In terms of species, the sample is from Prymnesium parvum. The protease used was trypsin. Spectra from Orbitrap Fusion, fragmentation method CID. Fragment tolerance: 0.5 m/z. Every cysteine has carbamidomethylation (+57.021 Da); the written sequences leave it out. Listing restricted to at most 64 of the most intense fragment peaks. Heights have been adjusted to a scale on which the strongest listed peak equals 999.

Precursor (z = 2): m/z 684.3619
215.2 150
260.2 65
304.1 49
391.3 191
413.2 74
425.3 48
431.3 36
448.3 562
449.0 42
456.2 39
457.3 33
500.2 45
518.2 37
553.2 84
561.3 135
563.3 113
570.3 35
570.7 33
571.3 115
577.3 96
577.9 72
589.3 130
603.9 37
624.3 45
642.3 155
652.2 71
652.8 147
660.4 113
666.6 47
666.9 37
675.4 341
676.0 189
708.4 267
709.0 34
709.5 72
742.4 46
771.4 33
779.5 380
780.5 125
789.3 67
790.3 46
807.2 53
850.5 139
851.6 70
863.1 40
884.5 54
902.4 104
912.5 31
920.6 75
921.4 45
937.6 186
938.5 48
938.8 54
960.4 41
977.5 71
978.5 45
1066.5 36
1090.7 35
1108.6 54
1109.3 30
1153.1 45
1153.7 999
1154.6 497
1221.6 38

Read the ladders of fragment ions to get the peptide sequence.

Precursor m/z 684.3619 at 2+ works out to 1366.709 Da neutral mass.

Starting from water plus a proton (19.018), the y series reads from the C-terminus:
y2 260.2: +241.2 = possibly K/Q + L/I (order not shown)
y3 391.3: +131.1 = M
y4 448.3: +57.0 = G
y5 561.3: +113.0 = L/I
y6 708.4: +147.1 = F
y7 779.5: +71.1 = A
y8 850.5: +71.0 = A
y9 937.6: +87.1 = S
y11 1153.7: +216.1 = possibly D + T, or E + S (order not shown)
Subtracting the last y ion from MH+: 214.0 = possibly D + V, or L/I + T (order not shown)

b series, read from the N-terminus, beginning at a proton (1.007):
b2 215.2: +214.2 = possibly D + V, or L/I + T (order not shown)
b? 518.2: +303.0 = possibly F + R, or M(+15.99) + R (order not shown)
b? 589.3: +71.1 = A
b? 660.4: +71.1 = A
b? 977.5: +317.1 = possibly M + W (order not shown)
b? 1108.6: +131.1 = M
b? 1221.6: +113.0 = L/I
Gap between the last b ion and the whole peptide (MH+, less water): 128.1 = K/Q

What the steps support is (214.2 Da)(216.1 Da)SAAFLGML(K/Q); they leave the rest open. I and L are not distinguished.

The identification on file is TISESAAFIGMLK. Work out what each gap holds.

Gap 214.2 -> TI (214.132)
Gap 216.1 -> SE (216.075)
Peptide mass: 1366.717 Da (calculated).

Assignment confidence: 0.99
Peak annotations:
- 1153.7: y11
- 448.3: y4
- 1154.6: y11 iso1
- 779.5: y7
- 675.4: precursor-H2O++
- 708.4: y6
- 391.3: y3
- 937.6: y9
- 642.3: b7-H2O
- 215.2: b2
- 850.5: y8
- 561.3: y5
- 589.3: b6
- 780.5: y7 iso1
- 571.3: b6-H2O
- 660.4: b7
- 902.4: b9-H2O
- 577.3: y11++
- 413.2: b4-H2O
- 977.5: b10
- 851.6: y8 iso1
- 789.3: b8-H2O
- 260.2: y2
- 1108.6: b11
- 938.5: y9 iso1
- 978.5: b10 iso1
- 500.2: b5-H2O
- 1221.6: b12
- 518.2: b5
- 1090.7: b11-H2O